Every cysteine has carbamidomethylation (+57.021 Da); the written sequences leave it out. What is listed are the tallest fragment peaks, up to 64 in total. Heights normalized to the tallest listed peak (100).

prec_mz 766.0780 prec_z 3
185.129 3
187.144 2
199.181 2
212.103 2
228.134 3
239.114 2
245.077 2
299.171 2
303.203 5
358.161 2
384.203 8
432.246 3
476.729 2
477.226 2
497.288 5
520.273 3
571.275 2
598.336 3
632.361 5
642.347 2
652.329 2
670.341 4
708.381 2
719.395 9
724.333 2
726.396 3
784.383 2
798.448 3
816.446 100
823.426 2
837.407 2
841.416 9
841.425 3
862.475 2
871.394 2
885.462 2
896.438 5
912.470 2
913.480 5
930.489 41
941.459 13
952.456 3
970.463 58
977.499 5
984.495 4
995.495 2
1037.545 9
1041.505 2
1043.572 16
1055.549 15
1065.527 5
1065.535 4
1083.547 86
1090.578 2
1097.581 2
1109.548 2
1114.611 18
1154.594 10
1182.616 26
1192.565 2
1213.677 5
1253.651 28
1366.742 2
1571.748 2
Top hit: VFHLTQDELVALNPSLSEGVK [almost certain]
PTMs: none
Formula: C103H166N26O33
Monoisotopic mass: 2295.2111 Da
Precursor mass error: +0.5 ppm
Share of listed intensity explained: 82%
Bond coverage: 15 of 20
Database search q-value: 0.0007
Protein match: Amino acid/amide ABC transporter substrate-binding protein, HAAT family (SAMN05444388_105126, A0A1M5NUA1)
Protein's organism: Flavobacterium johnsoniae
Observed mass: 2295.212 Da
Order not fixed by the main ion series: V1-H3, L16-S17, G19-K21
Peak annotations: 303.203 y3 +GVK, 432.246 y4 +E, 632.361 y6 +LS, 719.395 y7 +S, 816.446 y8 +P, 930.489 y9 +N, 1043.572 y10 +L, 1114.611 y11 +A, 1213.677 y12 +V, 384.203 b3 +VFH, 497.288 b4 +L, 598.336 b5 +T, 726.396 b6 +Q, 841.416 b7 +D, 970.463 b8 +E, 1083.547 b9 +L, 1182.616 b10 +V, 1253.651 b11 +A, 1366.742 b12 +L, 912.470 y9-H2O, 1097.581 y11-NH3, 708.381 b6-H2O, 952.456 b8-H2O, 476.729 b8-H2O++, 477.226 b8-NH3++, 1065.535 b9-H2O, 1055.549 a9, 185.129 int(AL), 212.103 int(NP), 228.134 int(LN), 245.077 int(DE), 299.171 int(ALN), 358.161 int(DEL), 571.275 int(PSLSEG)

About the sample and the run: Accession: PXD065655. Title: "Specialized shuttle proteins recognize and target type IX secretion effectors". The sample was prepared from Flavobacterium johnsoniae. Sample details: strain: CJ1827 (streptomycin-resistant derivative of ATCC 17061); material: cell lysate; medium: Casitone Yeast Extract (CYE); extract: anti-GFP co-immunoprecipitation after DSSO cross-linking. The enzyme used for digestion was trypsin. The experiment used Q Exactive Plus as its mass spectrometer. Processing: isotope clusters collapsed and converted to charge 1; other peaks left as measured.